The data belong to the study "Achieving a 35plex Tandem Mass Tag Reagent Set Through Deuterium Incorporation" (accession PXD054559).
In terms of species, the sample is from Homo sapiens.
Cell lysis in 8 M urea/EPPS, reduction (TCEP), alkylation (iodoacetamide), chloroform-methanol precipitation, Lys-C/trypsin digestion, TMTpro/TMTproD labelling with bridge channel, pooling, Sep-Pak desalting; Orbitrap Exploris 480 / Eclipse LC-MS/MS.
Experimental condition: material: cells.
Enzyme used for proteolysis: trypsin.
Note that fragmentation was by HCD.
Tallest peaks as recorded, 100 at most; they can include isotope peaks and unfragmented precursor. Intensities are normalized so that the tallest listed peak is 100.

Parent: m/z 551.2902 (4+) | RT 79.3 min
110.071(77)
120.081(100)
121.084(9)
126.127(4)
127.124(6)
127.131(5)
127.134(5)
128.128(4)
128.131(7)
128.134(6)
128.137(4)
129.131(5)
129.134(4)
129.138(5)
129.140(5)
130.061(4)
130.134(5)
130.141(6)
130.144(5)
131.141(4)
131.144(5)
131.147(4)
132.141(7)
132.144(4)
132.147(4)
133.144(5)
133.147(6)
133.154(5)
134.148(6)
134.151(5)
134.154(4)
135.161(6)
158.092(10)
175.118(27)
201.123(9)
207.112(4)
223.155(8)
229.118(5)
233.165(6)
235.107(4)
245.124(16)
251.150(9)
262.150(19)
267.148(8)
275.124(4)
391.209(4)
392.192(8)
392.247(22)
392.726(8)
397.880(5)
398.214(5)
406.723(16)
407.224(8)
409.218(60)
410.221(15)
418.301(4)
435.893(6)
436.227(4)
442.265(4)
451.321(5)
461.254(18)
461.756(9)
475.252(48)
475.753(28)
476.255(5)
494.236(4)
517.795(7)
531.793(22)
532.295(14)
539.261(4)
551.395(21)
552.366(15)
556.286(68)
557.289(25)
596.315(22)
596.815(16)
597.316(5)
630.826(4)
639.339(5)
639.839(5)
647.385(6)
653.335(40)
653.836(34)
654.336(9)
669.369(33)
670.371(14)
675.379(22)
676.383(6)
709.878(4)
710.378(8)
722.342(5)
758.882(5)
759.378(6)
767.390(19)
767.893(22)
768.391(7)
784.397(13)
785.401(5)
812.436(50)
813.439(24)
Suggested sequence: (+304.21)-SPWHHIENLDLFFSR
Estimated confidence: 99%
Chemical formula: C97[13C]7H149N25[15N]2O26; Monoisotopic mass: 2201.1343 Da; Precursor error: -1.2 ppm; Matched intensity: 89%; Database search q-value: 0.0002; Measured neutral mass: 2201.132 Da
Annotated peaks:
175.118	y1 +R
262.150	y2 +S
409.218	y3 +F
556.286	y4 +F
669.369	y5 +L
784.397	y6 +D
392.247	b1 +(+304.21)-S
675.379	b3 +PW
812.436	b4 +H
406.723	b4(2+)
475.252	b5(2+) +H
531.793	b6(2+) +I
596.315	b7(2+) +E
397.880	b7(3+)
653.335	b8(2+) +N
435.893	b8(3+)
709.878	b9(2+) +L
767.390	b10(2+) +D
158.092	y1-NH3
245.124	y2-NH3
391.209	y3-H2O
392.192	y3-NH3
539.261	y4-NH3
758.882	b10-NH3(2+)
647.385	a3
201.123	LD-CO internal
207.112	FS-CO internal
223.155	HI-CO internal
229.118	LD internal
235.107	FS internal
251.150	HI internal
275.124	HH internal
494.236	HIEN internal
110.071	imm(H)
120.081	imm(F)
126.127	reporter ion
127.124	reporter ion
127.131	reporter ion
127.134	reporter ion
128.128	reporter ion
128.131	reporter ion
128.134	reporter ion
128.137	reporter ion
129.131	reporter ion
129.134	reporter ion
129.138	reporter ion
129.140	reporter ion
130.134	reporter ion
130.141	reporter ion
130.144	reporter ion
131.141	reporter ion
131.144	reporter ion
131.147	reporter ion
132.141	reporter ion
132.144	reporter ion
132.147	reporter ion
133.144	reporter ion
133.147	reporter ion
133.154	reporter ion
134.148	reporter ion
134.151	reporter ion
134.154	reporter ion
135.161	reporter ion
121.084	imm(F) isotope
398.214	b7(3+) isotope
407.224	b4(2+) isotope
410.221	y3 isotope
436.227	b8(3+) isotope
475.753	b5(2+) isotope
476.255	b5(2+) 2nd isotope
532.295	b6(2+) isotope
557.289	y4 isotope
596.815	b7(2+) isotope
597.316	b7(2+) 2nd isotope
653.836	b8(2+) isotope
654.336	b8(2+) 2nd isotope
670.371	y5 isotope
676.383	b3 isotope
759.378	b10-NH3(2+) isotope
767.893	b10(2+) isotope
768.391	b10(2+) 2nd isotope
785.401	y6 isotope
813.439	b4 isotope